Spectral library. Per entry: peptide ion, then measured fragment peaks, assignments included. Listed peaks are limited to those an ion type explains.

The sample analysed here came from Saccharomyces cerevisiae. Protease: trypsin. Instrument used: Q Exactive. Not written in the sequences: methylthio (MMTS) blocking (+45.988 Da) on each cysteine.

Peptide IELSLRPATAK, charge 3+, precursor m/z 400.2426
843.503:171 y8
739.448:55 y7-NH3
643.388:73 y6
626.364:31 y6-NH3
625.380:35 y6-H2O
543.319:100 y10 2+
534.316:51 y10-H2O 2+
487.287:52 y5
478.798:180 y9 2+
422.255:79 y8 2+
243.134:119 b2
218.150:65 y2
215.139:337 a2
201.123:32 y2-NH3
147.113:372 y1
130.086:245 y1-NH3
129.102:258 y1-H2O
112.087:38 imm R-NH3
102.055:49 imm E
86.097:999 imm L/I
84.081:254 imm K-NH3
84.045:69 imm E-H2O
Confidence in the match: 0.99

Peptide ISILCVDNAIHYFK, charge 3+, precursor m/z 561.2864
1368.638:53 y11
1255.559:432 y10
1106.560:260 y9
1007.490:600 y8
892.463:226 y7
778.424:130 y6
707.382:197 y5
685.320:48 y11 2+ iso1
684.824:48 y11 2+
628.284:52 y10 2+
619.772:33 y10-NH3 2+
594.302:522 y4
553.782:88 y9 2+
457.244:317 y3
448.196:40 HYF internal
414.209:77 IHY internal
376.170:37 ILC internal
364.096:43 CVD internal
314.206:240 b3
301.129:220 HY internal
296.196:317 b3-H2O
294.181:257 y2
273.133:43 HY-CO internal
263.087:296 LC internal
249.072:96 CV internal
235.092:248 LC-CO internal
227.174:226 IL internal
221.077:413 CV-CO internal
201.123:779 b2
199.180:359 IL-CO internal
185.127:82 AI internal
183.112:85 b2-H2O
173.128:999 a2
157.133:46 AI-CO internal
147.112:191 y1
136.075:160 imm Y
130.086:123 y1-NH3
129.102:175 y1-H2O
120.081:190 imm F
Confidence in the match: 0.99

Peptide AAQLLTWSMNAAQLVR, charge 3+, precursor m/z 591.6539
989.511:639 y9
972.497:208 y9-NH3
902.481:300 y8
771.442:930 y7
754.417:117 y7-NH3
657.401:651 y6
598.360:103 b6
586.364:999 y5
515.328:630 y4
498.301:106 y4-NH3
497.308:119 b5
387.270:299 y3
384.222:343 b4
355.232:89 QLL internal
274.186:100 y2
274.118:80 WS internal
271.140:638 b3
227.175:405 LL internal
215.139:201 LT internal
200.102:210 AQ internal
199.180:760 LL-CO internal
187.143:261 LT-CO internal
175.118:583 y1
159.091:665 imm W
158.091:217 y1-NH3
143.081:286 b2
Confidence in the match: 0.99

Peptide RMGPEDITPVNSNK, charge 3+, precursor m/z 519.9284
900.415:57 b8
882.408:24 b8-H2O
799.370:264 b7
759.396:113 y7
686.289:999 b6
658.348:654 y6
641.322:32 y6-NH3
571.263:114 b5
561.294:87 y5
462.227:181 y4
450.714:72 b8 2+
445.203:26 y4-NH3
441.708:23 b8-H2O 2+
398.203:23 PVNS internal
380.199:27 y7 2+
348.185:55 y3
345.168:78 b3
329.678:135 y6 2+
311.169:33 PVN internal
288.147:32 b2
261.155:21 y2
215.138:26 IT internal
197.128:80 PV internal
187.143:23 IT-CO internal
169.133:115 PV-CO internal
147.112:60 y1
129.102:172 y1-H2O
Confidence in the match: 0.99

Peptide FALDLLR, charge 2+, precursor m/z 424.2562
700.432:180 y6
629.396:316 y5
516.314:188 y4
401.285:189 y3
342.199:23 LDL internal
288.201:29 y2
271.177:22 y2-NH3
229.117:16 LD internal
219.113:179 b2
191.117:356 a2
175.119:153 y1
158.092:16 y1-NH3
120.081:999 imm F
86.097:444 imm L/I
Confidence in the match: 0.99